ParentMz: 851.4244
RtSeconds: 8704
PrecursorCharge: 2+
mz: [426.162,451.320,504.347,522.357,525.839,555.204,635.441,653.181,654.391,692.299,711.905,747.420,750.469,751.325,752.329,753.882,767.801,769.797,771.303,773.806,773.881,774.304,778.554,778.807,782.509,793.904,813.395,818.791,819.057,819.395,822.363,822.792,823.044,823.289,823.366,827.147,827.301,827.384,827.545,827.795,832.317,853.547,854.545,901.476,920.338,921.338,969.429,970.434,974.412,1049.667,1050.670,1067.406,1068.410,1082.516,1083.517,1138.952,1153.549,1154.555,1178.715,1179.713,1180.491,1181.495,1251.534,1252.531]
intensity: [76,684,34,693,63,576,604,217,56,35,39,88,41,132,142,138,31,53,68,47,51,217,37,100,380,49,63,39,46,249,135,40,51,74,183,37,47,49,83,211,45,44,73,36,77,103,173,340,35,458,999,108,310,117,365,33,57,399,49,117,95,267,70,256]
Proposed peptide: [+42.0106]-S[+79.9663]ADQEPVAFLAK[+304.2071] (0.99)
Formula: C67[13C]7H118N15[15N]2O26P; Monoisotopic mass: 1700.8347 Da; Error: -0.3 ppm; Explained intensity: 45%; Backbone bonds with an ion: 7 of 11; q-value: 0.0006; Source protein: CCAAT/enhancer-binding protein zeta (Cebpz, P53569); Residues: 2-13; Measured neutral mass: 1700.834 Da; Residues the ladder does not order: S1-Q4, P6-V7
Labelled peaks: 426.16 b4-H3PO4 | 451.32 y1 | 504.35 y2-H2O | 522.36 y2 | 555.20 b5-H3PO4 | 635.44 y3 | 653.18 b5 | 751.33 b7-H3PO4 | 782.51 y4 | 822.36 b8-H3PO4 | 853.55 y5 | 920.34 b8 | 969.43 b9-H3PO4 | 1049.67 y7 | 1067.41 b9 | 1082.52 b10-H3PO4 | 1153.55 b11-H3PO4 | 1178.72 y8 | 1180.49 b10 | 1251.53 b11

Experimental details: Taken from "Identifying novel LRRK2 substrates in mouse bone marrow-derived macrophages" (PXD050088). The specimen is from Mus musculus. The peptides come from proteins digested with trypsin. Instrument: Orbitrap Eclipse, CID.